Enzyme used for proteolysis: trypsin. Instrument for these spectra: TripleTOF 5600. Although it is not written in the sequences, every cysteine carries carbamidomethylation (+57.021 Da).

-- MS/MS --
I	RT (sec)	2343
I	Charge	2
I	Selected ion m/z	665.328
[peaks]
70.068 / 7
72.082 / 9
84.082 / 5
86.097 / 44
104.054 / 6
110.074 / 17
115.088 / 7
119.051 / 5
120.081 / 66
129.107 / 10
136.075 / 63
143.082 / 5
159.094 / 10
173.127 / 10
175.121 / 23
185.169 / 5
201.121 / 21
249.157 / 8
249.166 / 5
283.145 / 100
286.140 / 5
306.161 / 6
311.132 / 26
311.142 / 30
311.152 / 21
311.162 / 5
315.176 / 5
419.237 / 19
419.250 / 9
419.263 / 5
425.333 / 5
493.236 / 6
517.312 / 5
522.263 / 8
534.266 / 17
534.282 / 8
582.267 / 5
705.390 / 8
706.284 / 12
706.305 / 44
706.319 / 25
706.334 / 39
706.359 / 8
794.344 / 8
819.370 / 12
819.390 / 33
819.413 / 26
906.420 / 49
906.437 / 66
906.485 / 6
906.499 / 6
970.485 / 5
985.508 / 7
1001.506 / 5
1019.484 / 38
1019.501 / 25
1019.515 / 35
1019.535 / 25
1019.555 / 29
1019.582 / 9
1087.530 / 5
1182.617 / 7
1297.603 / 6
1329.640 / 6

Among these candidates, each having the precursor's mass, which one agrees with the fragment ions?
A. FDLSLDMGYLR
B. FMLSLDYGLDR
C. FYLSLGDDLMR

Answer: C

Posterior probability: 0.99
Assigned peaks: imm(L/I) (86.097) | imm(M) (104.054) | imm(F) (120.081) | imm(Y) (136.075) | y1 (175.121) | a2 (283.145) | int. LGD (286.140) | y2 (306.161) | b2 (311.142) | y3 (419.250) | b4-18 (493.236) | y4 (534.266) | y6 (706.319) | y7 (819.413) | y8 (906.437) | y9-18 (1001.506) | y9 (1019.515)